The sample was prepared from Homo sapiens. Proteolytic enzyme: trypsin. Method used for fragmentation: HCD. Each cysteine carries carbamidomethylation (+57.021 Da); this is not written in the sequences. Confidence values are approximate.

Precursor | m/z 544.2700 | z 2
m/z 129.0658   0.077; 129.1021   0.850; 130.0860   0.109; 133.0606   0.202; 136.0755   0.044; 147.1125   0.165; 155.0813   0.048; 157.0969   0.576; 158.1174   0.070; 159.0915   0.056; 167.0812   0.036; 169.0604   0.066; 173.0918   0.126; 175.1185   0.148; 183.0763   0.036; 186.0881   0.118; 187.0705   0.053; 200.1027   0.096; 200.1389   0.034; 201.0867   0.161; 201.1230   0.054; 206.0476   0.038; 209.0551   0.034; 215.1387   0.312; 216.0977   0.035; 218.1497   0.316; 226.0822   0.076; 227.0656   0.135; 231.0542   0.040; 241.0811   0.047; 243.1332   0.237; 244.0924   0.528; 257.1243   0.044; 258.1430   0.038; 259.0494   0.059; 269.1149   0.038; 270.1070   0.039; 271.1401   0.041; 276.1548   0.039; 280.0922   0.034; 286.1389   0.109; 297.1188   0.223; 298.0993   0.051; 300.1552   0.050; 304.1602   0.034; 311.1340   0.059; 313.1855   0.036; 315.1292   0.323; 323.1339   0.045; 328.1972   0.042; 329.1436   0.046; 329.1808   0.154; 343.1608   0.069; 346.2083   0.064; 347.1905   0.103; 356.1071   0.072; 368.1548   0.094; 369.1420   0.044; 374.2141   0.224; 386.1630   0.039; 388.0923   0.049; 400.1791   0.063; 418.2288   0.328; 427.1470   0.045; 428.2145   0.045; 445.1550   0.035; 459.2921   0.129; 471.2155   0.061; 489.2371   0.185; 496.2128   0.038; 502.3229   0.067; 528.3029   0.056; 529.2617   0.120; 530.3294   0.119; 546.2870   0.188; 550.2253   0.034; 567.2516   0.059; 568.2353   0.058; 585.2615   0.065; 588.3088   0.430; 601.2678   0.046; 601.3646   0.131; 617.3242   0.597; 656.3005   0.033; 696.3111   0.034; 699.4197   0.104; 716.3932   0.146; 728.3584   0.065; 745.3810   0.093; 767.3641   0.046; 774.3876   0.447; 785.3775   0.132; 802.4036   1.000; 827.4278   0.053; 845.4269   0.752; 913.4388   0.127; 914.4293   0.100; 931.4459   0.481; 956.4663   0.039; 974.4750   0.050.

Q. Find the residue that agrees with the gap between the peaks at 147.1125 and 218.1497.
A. The gap is 71.0372, which matches alanine (A), residue mass 71.0371.

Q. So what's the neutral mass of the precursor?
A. 1086.525 Da, from (m/z − 1.00728) × 2.

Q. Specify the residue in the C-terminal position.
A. The residue is lysine (K).

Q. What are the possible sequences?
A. {"[+43.0058]-LEGQAQAEAK": 0.99}

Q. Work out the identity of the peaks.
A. {"y1+ +K": 147.1125, "y2+ +A": 218.1497, "y3+ +E": 347.1905, "y4+ +A": 418.2288, "y5+ +Q": 546.2870, "y6+ +A": 617.3242, "y7+ +Q": 745.3810, "y8+ +G": 802.4036, "y9+ +E": 931.4459, "b1+ +[+43.0058]-L": 157.0969, "b2+ +E": 286.1389, "b3+ +G": 343.1608, "b4+ +Q": 471.2155, "y1-NH3+": 130.0860, "y2-H2O+": 200.1389, "y2-NH3+": 201.1230, "y3-H2O+": 329.1808, "y5-NH3+": 529.2617, "y7-NH3+": 728.3584, "y8-NH3+": 785.3775, "y9-H2O+": 913.4388, "a1+": 129.1021, "a2+": 258.1430, "int EG-H2O": 169.0604, "int AE-CO": 173.0918, "int AE-H2O": 183.0763, "int GQ": 186.0881, "int EG": 187.0705, "int QA": 200.1027, "int AE": 201.0867, "int GQA": 257.1243, "int AQA": 271.1401, "int EGQ-H2O": 297.1188, "int QAE-H2O": 311.1340, "int EGQ": 315.1292, "int QAE": 329.1436, "int EGQA": 386.1630, "int AQAE": 400.1791}

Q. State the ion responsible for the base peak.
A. Peak at m/z 802.4036, assigned y8+: the last 8 residues (GQAQAEAK), charge 1+.